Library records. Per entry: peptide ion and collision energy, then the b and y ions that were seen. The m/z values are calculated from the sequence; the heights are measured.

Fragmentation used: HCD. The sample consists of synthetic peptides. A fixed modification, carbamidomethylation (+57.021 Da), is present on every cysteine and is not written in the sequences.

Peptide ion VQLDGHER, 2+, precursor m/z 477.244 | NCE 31
* (726.353, 100%) <y6+>
* (498.242, 54%) <y4+>
* (228.134, 46%) <b2+>
* (613.269, 45%) <y5+>
* (175.119, 39%) <y1+>
* (854.411, 12%) <y7+>
* (304.162, 10%) <y2+>
* (441.220, 9%) <y3+>
* (363.680, 6%) <y6++>
* (427.709, 6%) <y7++>
* (307.138, 4%) <y5++>
* (249.625, 3%) <y4++>
* (341.218, 2%) <b3+>
* (650.326, 2%) <b6+>

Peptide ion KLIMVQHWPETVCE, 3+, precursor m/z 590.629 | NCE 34
* (148.060, 100%) <y1+>
* (308.091, 82%) <y2+>
* (631.839, 24%) <b10++>
* (682.363, 23%) <b11++>
* (1036.576, 22%) <b8+>
* (242.186, 14%) <b2+>
* (850.497, 14%) <b7+>
* (518.792, 13%) <b8++>
* (355.270, 10%) <b3+>
* (567.318, 8%) <b9++>
* (731.897, 6%) <b12++>
* (425.752, 5%) <b7++>
* (486.311, 5%) <b4+>
* (585.379, 3%) <b5+>
* (713.438, 3%) <b6+>
* (811.913, 2%) <b13++>

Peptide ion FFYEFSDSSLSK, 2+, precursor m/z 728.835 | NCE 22
* (1162.526, 100%) <y10+>
* (295.144, 72%) <b2+>
* (870.420, 57%) <y8+>
* (999.463, 42%) <y9+>
* (723.352, 40%) <y7+>
* (581.767, 29%) <y10++>
* (587.250, 22%) <b4+>
* (458.207, 20%) <b3+>
* (636.320, 10%) <y6+>
* (734.318, 9%) <b5+>
* (234.145, 8%) <y2+>
* (521.293, 7%) <y5+>
* (655.301, 7%) <y11++>
* (1309.595, 5%) <y11+>
* (434.261, 4%) <y4+>
* (147.113, 3%) <y1+>
* (347.229, 3%) <y3+>
* (821.350, 2%) <b6+>
* (936.377, 2%) <b7+>
* (1223.526, 2%) <b10+>
* (1023.409, 1%) <b8+>

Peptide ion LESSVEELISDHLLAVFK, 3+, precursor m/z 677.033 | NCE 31
* (243.134, 100%) <b2+>
* (1029.573, 64%) <y9+>
* (294.181, 60%) <y2+>
* (1142.657, 37%) <y10+>
* (893.983, 36%) <y16++>
* (147.113, 32%) <y1+>
* (757.417, 29%) <y13++>
* (464.287, 25%) <y4+>
* (197.128, 21%) <y3++>
* (827.514, 20%) <y7+>
* (577.371, 18%) <y5+>
* (628.374, 18%) <y11++>
* (393.250, 15%) <y3+>
* (850.467, 15%) <y15++>
* (1255.741, 15%) <y11+>
* (645.309, 14%) <b6+>
* (942.541, 14%) <y8+>
* (330.166, 13%) <b3+>
* (571.832, 13%) <y10++>
* (958.504, 13%) <y17++>
* (692.895, 12%) <y12++>
* (806.951, 12%) <y14++>
* (515.290, 11%) <y9++>
* (690.455, 11%) <y6+>
* (1384.783, 10%) <y12+>
* (1513.826, 8%) <y13+>
* (414.261, 4%) <y7++>
* (417.198, 2%) <b4+>

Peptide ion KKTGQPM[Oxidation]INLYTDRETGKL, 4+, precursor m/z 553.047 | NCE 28
* (556.287, 100%) <y14+++>
* (655.341, 57%) <y11++>
* (711.883, 46%) <y12++>
* (543.325, 34%) <b5+>
* (129.102, 29%) <b2++>
* (541.777, 29%) <y9++>
* (598.320, 23%) <y10++>
* (833.927, 23%) <y14++>
* (132.102, 14%) <y1+>
* (394.210, 14%) <b7++>
* (450.752, 11%) <b8++>
* (694.361, 11%) <y18+++>
* (507.774, 9%) <b9++>
* (564.316, 9%) <b10++>
* (785.401, 9%) <y13++>
* (257.197, 6%) <b2+>
* (320.692, 6%) <b6++>
* (460.246, 6%) <y8++>
* (693.362, 6%) <b18+++>
* (787.413, 6%) <b7+>
* (919.484, 6%) <y8+>
* (1082.548, 6%) <y9+>
* (260.197, 3%) <y2+>
* (352.208, 3%) <y6++>
* (547.309, 3%) <y5+>

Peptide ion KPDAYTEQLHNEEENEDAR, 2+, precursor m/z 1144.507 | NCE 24
* (1031.933, 100%) <y17++>
* (246.156, 78%) <y2+>
* (1242.498, 26%) <y10+>
* (974.419, 24%) <y16++>
* (341.182, 23%) <b3+>
* (1105.439, 20%) <y9+>
* (1046.515, 19%) <b9+>
* (1080.459, 14%) <y18++>
* (575.282, 13%) <b5+>
* (991.396, 13%) <y8+>
* (1612.683, 13%) <y13+>
* (805.373, 12%) <b7+>
* (1947.832, 12%) <y16+>
* (604.269, 11%) <y5+>
* (1355.582, 11%) <y11+>
* (733.311, 10%) <y6+>
* (862.354, 10%) <y7+>
* (1183.574, 10%) <b10+>
* (1426.660, 9%) <b12+>
* (1297.617, 8%) <b11+>

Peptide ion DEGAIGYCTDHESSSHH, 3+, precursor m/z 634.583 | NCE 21
* (708.765, 100%) <y12++>
* (829.337, 68%) <y15++>
* (765.307, 61%) <y13++>
* (373.135, 37%) <b4+>
* (245.077, 23%) <b2+>
* (302.098, 19%) <b3+>
* (486.219, 13%) <b5+>
* (680.255, 10%) <y11++>
* (800.826, 10%) <y14++>
* (156.077, 6%) <y1+>
* (598.723, 5%) <y10++>
* (543.241, 2%) <b6+>
* (820.333, 2%) <y7+>
* (518.708, 1%) <y9++>

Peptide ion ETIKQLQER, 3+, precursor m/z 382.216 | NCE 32
* (432.220, 100%) <y3+>
* (304.162, 83%) <y2+>
* (175.119, 79%) <y1+>
* (545.304, 47%) <y4+>
* (673.363, 46%) <y5+>
* (401.233, 33%) <y6++>
* (801.458, 11%) <y6+>
* (457.775, 4%) <y7++>
* (231.098, 3%) <b2+>
* (273.156, 2%) <y4++>
* (600.335, 2%) <b5+>

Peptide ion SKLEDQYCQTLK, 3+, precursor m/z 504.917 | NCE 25
* (649.334, 100%) <y5+>
* (812.397, 47%) <y6+>
* (701.346, 33%) <b6+>
* (489.303, 30%) <y4+>
* (573.288, 20%) <b5+>
* (147.113, 19%) <y1+>
* (406.702, 19%) <y6++>
* (216.134, 15%) <b2+>
* (458.261, 15%) <b4+>
* (361.245, 12%) <y3+>
* (325.171, 11%) <y5++>
* (351.177, 9%) <b6++>
* (864.410, 9%) <b7+>
* (260.197, 8%) <y2+>
* (329.218, 5%) <b3+>
* (287.148, 4%) <b5++>
* (432.709, 4%) <b7++>
* (627.277, 4%) <b10++>
* (470.731, 2%) <y7++>
* (528.245, 2%) <y8++>
* (713.356, 2%) <y11++>
* (1055.483, 2%) <y8+>
* (512.724, 1%) <b8++>
* (1024.440, 1%) <b8+>

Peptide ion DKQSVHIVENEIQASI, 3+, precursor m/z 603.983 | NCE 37
* (640.318, 100%) <b11++>
* (219.134, 86%) <y2+>
* (132.102, 54%) <y1+>
* (575.796, 40%) <b10++>
* (695.347, 20%) <b6+>
* (518.775, 18%) <b9++>
* (808.431, 18%) <b7+>
* (907.500, 15%) <b8+>
* (1279.628, 15%) <b11+>
* (1036.542, 13%) <b9+>
* (110.071, 12%) <H immonium>
* (626.830, 12%) <y11++>
* (348.177, 11%) <b6++>
* (244.129, 10%) <b2+>
* (558.288, 10%) <b5+>
* (454.253, 9%) <b8++>
* (696.859, 9%) <b12++>
* (290.171, 8%) <y3+>
* (372.188, 8%) <b3+>
* (404.719, 7%) <b7++>
* (1150.585, 6%) <b10+>
* (418.230, 3%) <y4+>
* (459.220, 3%) <b4+>
* (760.889, 3%) <b13++>
* (1392.712, 3%) <b12+>
* (660.356, 1%) <y6+>